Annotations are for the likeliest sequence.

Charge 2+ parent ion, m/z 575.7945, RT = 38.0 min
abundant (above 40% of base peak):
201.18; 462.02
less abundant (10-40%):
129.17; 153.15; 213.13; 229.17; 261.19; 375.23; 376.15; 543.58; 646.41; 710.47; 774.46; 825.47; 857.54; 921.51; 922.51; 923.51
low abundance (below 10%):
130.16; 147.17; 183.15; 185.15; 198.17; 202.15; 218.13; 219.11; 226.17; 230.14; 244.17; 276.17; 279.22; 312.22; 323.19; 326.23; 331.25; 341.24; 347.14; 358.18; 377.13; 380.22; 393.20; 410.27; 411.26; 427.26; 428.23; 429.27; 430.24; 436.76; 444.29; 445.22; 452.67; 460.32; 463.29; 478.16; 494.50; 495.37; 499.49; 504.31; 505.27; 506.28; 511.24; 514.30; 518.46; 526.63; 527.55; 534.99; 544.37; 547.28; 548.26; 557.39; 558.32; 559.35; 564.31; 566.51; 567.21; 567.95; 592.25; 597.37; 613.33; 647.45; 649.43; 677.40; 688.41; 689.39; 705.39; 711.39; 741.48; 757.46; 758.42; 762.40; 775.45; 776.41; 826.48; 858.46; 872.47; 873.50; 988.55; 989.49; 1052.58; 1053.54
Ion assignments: 129.17 -> y1-18; 147.17 -> y1; 201.18 -> a2; 218.13 -> y2; 229.17 -> b2; 326.23 -> b3; 331.25 -> y3; 462.02 -> y8^2; 597.37 -> y5; 710.47 -> y6; 711.39 -> y6 M+1; 825.47 -> y7; 826.48 -> y7 M+1; 922.51 -> y8; 923.51 -> y8 M+1
Putative peptide: DLPDLCYLAK (very strong, 99%)
Molecular formula: C52H83N11O16S
Precursor error: +0.4 ppm
Bond coverage: 7 of 9
Organism: Mus musculus

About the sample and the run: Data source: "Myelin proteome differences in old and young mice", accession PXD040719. The sample was sourced from Mus musculus. Recorded for this sample: strain: C57BL/6J; material: sciatic nerve myelin fraction (pooled nerves); extract: myelin isolated by sucrose gradient ultracentrifugation. The protein sample was treated with trypsin for digestion. The instrument in this experiment was Orbitrap Fusion Lumos; ions were fragmented by HCD. The fragment scans are low resolution (about ±0.5 m/z).